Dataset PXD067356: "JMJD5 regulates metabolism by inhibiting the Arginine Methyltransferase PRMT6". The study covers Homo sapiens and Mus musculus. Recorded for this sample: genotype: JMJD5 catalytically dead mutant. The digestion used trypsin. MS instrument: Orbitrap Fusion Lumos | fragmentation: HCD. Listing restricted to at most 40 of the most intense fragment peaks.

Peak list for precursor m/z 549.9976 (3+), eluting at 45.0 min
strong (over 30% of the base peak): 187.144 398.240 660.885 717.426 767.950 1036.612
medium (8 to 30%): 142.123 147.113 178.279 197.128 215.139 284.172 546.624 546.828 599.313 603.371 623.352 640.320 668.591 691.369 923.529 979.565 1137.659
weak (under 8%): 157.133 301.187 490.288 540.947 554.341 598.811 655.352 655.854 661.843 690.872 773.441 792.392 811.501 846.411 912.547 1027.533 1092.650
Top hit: ITLDLLSRIPQPPGK [99%]
Modifications: none | Error: -0.6 ppm | Bonds covered: 11 of 14 | Source protein: AF4/FMR2 family member 1 (AFF1, P51825) | Protein positions: 765-779 | Organism: Homo sapiens | Measured neutral mass: 1646.971 Da | Order not shown by the fragments: S7-R8, P10-Q11, P13-G14
Peak assignments: 147.113 (y1+ +K), 301.187 (y3+ +PG), 398.240 (y4+ +P), 623.352 (y6+ +PQ), 979.565 (y9+ +SRI), 490.288 (y9++), 1092.650 (y10+ +L), 546.828 (y10++), 603.371 (y11++ +L), 660.885 (y12++ +D), 717.426 (y13++ +L), 767.950 (y14++ +T), 215.139 (b2+ +IT), 912.547 (b8+), 197.128 (b2-H2O+), 187.144 (a2+)